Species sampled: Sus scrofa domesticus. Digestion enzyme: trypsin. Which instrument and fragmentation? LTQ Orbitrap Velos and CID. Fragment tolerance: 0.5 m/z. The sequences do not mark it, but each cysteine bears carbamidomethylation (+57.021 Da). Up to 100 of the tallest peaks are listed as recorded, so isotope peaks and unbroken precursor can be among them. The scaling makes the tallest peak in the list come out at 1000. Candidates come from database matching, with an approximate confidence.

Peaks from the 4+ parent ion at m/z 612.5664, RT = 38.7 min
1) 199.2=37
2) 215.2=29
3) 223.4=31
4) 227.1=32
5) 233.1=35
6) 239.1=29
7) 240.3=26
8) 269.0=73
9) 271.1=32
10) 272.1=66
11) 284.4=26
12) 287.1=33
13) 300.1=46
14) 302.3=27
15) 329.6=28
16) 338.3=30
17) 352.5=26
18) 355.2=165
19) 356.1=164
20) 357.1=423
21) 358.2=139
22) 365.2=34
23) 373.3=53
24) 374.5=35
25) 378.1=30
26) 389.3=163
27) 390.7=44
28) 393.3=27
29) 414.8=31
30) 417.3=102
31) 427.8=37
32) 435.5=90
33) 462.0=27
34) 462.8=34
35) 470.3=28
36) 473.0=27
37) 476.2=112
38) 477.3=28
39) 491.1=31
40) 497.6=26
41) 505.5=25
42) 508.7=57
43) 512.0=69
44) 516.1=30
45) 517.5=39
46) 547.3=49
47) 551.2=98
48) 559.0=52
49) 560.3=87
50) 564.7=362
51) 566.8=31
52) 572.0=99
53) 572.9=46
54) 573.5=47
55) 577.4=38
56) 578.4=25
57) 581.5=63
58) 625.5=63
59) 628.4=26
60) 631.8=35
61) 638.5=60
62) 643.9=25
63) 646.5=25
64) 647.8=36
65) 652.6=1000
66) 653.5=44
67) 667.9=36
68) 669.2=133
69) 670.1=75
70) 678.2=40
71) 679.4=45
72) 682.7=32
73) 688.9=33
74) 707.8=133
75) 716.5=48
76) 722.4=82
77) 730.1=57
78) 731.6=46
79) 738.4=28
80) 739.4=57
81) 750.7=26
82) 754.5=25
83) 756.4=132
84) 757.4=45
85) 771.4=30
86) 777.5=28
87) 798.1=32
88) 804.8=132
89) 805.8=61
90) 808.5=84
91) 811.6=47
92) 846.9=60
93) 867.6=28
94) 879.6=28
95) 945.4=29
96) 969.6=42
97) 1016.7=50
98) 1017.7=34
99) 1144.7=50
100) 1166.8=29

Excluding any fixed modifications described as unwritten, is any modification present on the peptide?
Modifications to report: none.

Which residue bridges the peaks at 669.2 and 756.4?
With a residue mass of 87.0, serine (S) matches the gap of 87.2.

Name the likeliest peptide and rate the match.
IQGQELSPYQPPSPPPKSGFHR
Est. probability: 0.99
Lower-ranked matches: none

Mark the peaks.
y12(2+) = 652.6, y12(3+) = 435.5, y15(3+) +PYQ = 564.7, b6 = 669.2, b7 +S = 756.4, b10 +PYQ = 1144.7, y13-H2O(2+) or y13-NH3(2+) = 707.8, b6 13C = 670.1, b7 13C = 757.4